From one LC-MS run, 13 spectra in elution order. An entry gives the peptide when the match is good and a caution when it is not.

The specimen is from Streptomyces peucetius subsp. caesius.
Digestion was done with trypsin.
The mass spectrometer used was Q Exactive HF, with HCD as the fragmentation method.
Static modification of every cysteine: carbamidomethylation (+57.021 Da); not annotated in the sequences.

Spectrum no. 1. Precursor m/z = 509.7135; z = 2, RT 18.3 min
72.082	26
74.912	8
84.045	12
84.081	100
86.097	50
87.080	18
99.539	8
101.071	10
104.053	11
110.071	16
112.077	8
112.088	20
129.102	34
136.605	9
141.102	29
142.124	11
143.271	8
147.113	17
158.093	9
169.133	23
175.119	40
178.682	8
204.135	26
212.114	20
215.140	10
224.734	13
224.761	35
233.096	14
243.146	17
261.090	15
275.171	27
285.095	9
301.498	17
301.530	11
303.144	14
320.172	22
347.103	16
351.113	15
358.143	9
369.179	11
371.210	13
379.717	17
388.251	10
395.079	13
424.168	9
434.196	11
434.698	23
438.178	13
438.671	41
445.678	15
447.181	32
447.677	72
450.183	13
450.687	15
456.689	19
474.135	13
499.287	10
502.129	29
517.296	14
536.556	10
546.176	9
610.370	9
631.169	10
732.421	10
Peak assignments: none
Leading candidate: unidentified

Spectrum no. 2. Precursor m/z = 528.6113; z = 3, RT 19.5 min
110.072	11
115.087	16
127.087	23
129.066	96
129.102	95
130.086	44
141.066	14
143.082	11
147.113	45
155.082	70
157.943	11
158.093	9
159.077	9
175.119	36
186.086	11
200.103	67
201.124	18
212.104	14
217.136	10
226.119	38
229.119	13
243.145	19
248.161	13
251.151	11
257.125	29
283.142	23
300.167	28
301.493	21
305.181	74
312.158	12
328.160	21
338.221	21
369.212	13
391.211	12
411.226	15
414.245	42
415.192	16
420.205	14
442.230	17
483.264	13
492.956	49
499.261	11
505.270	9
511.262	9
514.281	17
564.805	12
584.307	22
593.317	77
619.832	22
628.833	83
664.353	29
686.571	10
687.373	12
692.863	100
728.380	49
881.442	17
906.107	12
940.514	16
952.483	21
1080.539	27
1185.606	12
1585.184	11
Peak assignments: y1 175.119; y5 664.353; y11++ 692.863; y12++ 728.380; b2 129.066; b3 200.103; b4 257.125; y1-NH3 158.093; H immonium 110.072
Leading candidate: GAAGEQHRISRM(+15.99)VR
Probability correct: 75%

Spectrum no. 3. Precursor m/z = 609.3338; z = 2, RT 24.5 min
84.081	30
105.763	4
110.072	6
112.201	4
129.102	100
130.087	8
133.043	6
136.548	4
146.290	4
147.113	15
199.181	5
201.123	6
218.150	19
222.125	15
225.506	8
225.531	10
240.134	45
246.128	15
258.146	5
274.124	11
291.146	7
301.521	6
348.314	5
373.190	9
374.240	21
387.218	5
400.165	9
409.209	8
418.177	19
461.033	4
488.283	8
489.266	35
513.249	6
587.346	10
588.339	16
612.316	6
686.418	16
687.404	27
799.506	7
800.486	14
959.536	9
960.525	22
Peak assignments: none
Leading candidate: unidentified

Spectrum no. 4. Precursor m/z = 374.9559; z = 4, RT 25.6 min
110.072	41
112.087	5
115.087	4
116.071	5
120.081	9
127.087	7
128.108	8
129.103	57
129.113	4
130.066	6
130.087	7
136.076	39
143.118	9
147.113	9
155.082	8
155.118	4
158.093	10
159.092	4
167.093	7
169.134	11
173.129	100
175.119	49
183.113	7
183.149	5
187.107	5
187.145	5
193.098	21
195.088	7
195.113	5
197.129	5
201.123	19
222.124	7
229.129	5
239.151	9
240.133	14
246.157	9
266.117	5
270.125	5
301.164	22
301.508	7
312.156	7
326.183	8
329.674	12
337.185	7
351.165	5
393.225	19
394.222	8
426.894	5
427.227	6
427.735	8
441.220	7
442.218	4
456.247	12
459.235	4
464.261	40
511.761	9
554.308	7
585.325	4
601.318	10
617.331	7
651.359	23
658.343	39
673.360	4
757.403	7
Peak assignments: none
Leading candidate: no confident match

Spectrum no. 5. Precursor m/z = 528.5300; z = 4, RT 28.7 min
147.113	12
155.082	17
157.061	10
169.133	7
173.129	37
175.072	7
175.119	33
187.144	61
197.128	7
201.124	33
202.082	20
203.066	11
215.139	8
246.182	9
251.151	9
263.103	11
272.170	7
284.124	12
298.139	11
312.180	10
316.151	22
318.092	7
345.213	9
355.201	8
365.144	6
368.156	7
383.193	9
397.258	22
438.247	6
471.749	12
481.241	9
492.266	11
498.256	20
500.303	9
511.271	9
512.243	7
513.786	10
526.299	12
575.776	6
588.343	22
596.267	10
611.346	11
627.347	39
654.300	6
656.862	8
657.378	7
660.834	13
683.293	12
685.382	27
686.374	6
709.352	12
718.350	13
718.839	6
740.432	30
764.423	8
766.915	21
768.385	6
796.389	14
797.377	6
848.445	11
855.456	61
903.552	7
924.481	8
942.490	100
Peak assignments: none
Leading candidate: unidentified
Seems to contain ions of: ISDLTEHLK (2+, m/z 528.29): y1 147.113; b2 201.124; b3 316.151; y3 397.258; y4 526.299; y5 627.347; y6 740.432; y7 855.456; y8 942.490

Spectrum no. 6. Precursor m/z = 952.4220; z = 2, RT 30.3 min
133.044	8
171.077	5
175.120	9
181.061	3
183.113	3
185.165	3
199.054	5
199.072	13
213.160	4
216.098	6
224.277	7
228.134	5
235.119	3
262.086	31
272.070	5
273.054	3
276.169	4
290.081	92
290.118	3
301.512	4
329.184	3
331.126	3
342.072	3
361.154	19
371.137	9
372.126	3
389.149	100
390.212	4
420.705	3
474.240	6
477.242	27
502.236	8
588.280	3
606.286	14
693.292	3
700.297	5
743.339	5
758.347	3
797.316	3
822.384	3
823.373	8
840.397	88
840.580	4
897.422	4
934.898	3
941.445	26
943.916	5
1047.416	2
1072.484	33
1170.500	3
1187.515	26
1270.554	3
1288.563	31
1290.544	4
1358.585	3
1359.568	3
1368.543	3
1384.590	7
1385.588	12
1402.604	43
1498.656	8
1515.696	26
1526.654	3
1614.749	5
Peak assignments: none
Leading candidate: none found

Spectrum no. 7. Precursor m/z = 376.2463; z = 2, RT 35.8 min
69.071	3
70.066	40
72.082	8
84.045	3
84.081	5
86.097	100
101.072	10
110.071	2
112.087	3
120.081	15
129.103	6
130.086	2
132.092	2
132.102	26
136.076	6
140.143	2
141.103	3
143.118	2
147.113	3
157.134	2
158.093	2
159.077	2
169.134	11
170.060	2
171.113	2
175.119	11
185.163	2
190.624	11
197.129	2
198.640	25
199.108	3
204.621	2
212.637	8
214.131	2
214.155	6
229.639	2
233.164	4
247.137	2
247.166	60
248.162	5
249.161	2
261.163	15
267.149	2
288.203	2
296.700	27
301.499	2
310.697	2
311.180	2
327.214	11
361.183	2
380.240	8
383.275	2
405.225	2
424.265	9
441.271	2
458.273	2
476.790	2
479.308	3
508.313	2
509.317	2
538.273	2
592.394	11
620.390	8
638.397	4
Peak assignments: y1 132.102; y6 638.397; b2 171.113; b3 327.214; b4 424.265; b4++ 212.637; b5++ 261.163; b6 620.390; b6++ 310.697; a2 143.118; a6 592.394; internal PV-CO 169.134; internal PV 197.129; internal GR 214.131; internal GRP 311.180; P immonium 70.066; V immonium 72.082; L/I immonium 86.097; R-NH3 immonium 112.087
Leading candidate: LGRPPVI
Probability correct: 60%

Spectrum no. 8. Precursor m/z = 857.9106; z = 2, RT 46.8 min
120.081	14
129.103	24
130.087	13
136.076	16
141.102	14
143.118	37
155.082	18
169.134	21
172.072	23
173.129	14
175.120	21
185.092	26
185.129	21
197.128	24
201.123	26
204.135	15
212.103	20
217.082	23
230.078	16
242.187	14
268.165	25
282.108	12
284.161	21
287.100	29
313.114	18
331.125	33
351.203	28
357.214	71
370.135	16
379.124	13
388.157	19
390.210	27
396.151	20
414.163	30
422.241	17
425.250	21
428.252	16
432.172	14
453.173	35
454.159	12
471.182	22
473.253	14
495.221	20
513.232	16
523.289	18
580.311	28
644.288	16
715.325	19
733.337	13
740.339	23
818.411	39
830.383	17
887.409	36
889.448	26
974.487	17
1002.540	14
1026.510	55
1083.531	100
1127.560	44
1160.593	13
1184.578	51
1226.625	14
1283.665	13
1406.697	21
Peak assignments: none
Leading candidate: no peptide assigned

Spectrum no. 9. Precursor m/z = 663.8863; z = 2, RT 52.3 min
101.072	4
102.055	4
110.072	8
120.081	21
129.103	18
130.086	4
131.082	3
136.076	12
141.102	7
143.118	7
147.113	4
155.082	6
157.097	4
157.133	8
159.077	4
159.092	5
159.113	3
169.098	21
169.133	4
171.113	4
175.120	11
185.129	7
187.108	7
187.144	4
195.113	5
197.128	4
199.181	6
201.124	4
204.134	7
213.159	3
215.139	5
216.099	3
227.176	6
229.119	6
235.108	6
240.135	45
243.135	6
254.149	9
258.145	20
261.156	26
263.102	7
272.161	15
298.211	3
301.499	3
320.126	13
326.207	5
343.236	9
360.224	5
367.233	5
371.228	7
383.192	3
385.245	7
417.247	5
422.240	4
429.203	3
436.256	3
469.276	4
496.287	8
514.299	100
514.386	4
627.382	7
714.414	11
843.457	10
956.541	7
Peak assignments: none
Leading candidate: no reliable match

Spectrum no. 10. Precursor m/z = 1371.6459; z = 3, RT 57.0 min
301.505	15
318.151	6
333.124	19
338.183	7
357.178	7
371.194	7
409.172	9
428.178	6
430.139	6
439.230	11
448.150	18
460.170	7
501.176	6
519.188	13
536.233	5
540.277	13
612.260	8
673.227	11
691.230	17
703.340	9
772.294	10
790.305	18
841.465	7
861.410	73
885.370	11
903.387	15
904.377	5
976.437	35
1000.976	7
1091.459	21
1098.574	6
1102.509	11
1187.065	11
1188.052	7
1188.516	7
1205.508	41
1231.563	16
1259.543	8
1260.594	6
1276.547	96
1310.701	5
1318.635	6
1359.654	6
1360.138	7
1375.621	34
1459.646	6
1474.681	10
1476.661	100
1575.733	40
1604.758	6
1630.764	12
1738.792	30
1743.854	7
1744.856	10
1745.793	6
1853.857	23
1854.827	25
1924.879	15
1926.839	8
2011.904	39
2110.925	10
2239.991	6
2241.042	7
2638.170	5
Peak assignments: y2 338.183; y3 439.230; y4 540.277; y5 703.340; y7 861.410; y8 976.437; y9 1091.459; y10 1205.508; y11 1276.547; y17 1926.839; b17 1743.854; b19++ 1000.976; b23++ 1187.065; b26-H2O++ 1359.654; b26-NH3++ 1360.138; internal VQE 357.178; internal DGVV 371.194; b17 iso1 1744.856
Leading candidate: CAVDAGDVLKSEKDGVVQEVSADYVTTANDDGTYTTYR
Probability correct: 90%
Molecular formula: C173H270N46O68S; Theoretical neutral mass: 4111.8804 Da; Stretches of unproven order: C1-V17, Q18-E19, V20-S21, A22-D23, Y24-T27, G32-T33, Y37-R38

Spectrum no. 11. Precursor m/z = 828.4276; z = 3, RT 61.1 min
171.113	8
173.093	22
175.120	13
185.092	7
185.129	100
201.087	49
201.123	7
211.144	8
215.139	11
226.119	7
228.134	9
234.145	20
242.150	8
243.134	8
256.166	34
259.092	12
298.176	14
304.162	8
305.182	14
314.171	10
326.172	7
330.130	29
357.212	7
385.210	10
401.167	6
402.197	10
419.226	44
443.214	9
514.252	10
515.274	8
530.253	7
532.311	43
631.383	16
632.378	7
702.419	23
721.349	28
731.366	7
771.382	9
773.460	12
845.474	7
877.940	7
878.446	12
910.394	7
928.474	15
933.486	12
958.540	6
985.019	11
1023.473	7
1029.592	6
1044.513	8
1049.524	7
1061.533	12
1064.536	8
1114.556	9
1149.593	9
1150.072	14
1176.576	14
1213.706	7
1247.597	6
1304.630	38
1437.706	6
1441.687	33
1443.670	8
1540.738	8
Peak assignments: none
Leading candidate: none found

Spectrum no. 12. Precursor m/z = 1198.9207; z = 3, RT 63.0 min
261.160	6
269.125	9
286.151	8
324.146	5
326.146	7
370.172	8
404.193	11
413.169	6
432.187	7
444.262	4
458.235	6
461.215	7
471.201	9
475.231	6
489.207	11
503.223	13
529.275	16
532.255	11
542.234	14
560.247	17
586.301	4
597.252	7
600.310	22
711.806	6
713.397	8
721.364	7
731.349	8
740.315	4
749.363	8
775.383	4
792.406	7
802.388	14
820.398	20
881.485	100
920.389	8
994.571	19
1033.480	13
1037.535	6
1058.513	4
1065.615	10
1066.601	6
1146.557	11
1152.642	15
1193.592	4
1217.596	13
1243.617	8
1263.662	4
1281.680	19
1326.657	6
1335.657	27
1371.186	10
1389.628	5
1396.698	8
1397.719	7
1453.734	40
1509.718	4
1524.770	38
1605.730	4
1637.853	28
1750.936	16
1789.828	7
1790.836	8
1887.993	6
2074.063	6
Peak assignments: none
Leading candidate: unknown

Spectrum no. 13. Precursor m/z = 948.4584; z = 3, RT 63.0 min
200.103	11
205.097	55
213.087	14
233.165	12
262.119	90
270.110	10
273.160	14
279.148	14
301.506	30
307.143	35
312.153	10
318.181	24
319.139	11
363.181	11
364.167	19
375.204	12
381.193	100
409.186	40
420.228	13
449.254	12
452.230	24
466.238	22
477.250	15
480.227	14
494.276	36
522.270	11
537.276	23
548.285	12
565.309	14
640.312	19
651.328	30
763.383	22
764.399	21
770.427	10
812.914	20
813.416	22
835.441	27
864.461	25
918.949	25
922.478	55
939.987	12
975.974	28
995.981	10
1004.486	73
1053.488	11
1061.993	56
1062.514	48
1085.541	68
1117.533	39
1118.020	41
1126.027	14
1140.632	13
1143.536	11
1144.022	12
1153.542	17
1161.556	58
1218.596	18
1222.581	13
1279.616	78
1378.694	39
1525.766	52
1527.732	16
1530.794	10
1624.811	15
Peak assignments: none
Leading candidate: unassigned